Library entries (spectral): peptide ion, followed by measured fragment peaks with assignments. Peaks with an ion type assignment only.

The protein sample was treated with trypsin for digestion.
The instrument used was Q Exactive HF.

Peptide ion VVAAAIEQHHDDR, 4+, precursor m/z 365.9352
```
(110.0717 : 100) (Imm-H)
(115.0871 : 58) (int(AA-28))
(143.0816 : 43) (int(AA))
(143.1176 : 27) (int(VA-28))
(171.1125 : 23) (int(VA))
(171.1494 : 75) (a(2))
(175.1196 : 86) (y(1))
(199.1442 : 25) (b(2))
(214.1187 : 16) (int(AAA))
(242.1493 : 18) (int(VAA))
(270.1809 : 8) (b(3))
(290.1458 : 100) (y(2))
(313.1860 : 21) (int(VAAA))
(340.1500 : 32) (y(5)^2+)
(395.1717 : 18) (y(6)-18^2+)
(395.6650 : 24) (y(6)-17^2+)
(405.1725 : 21) (y(3))
(459.6960 : 39) (y(7)-18^2+)
(468.6985 : 26) (y(7)^2+)
(525.2397 : 24) (y(8)^2+)
(542.2313 : 66) (y(4))
(560.7622 : 19) (y(9)^2+)
(596.2731 : 17) (y(10)^2+)
(679.2918 : 46) (y(5))
(807.3426 : 18) (y(6))
(936.3893 : 25) (y(7))
```
ID confidence: 0.99

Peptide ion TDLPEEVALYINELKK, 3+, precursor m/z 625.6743
```
(129.1024 : 55) (y(1)-18)
(130.0866 : 31) (y(1)-17)
(136.0757 : 29) (Imm-Y)
(147.1131 : 60) (y(1))
(189.0860 : 22) (a(2))
(217.0819 : 100) (b(2))
(356.1471 : 78) (int(PEE))
(455.2166 : 19) (int(DLPE))
(631.3817 : 23) (y(5))
(744.4677 : 30) (y(6))
(773.4325 : 35) (y(13)^2+)
(907.5252 : 74) (y(7))
(1020.6002 : 58) (y(8))
(1091.6482 : 82) (y(9))
(1319.7534 : 21) (y(11))
```
ID confidence: 0.99

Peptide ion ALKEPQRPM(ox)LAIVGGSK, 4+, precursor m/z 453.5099
```
(129.1026 : 91) (y(1)-18)
(130.0867 : 19) (y(1)-17)
(147.1129 : 24) (y(1))
(157.1340 : 31) (a(2))
(185.1287 : 8) (b(2))
(216.1347 : 9) (y(2)-18)
(234.1457 : 20) (y(2))
(291.1663 : 18) (y(3))
(348.1878 : 100) (y(4))
(447.2569 : 55) (y(5))
(534.2885 : 46) (b(9)^2+)
(560.3418 : 31) (y(6))
(590.8282 : 29) (b(10)^2+)
(626.3417 : 25) (b(11)^2+)
(685.3839 : 9) (y(13)^2+)
(739.3963 : 8) (int(PQRPM(ox)L))
```
ID confidence: 0.99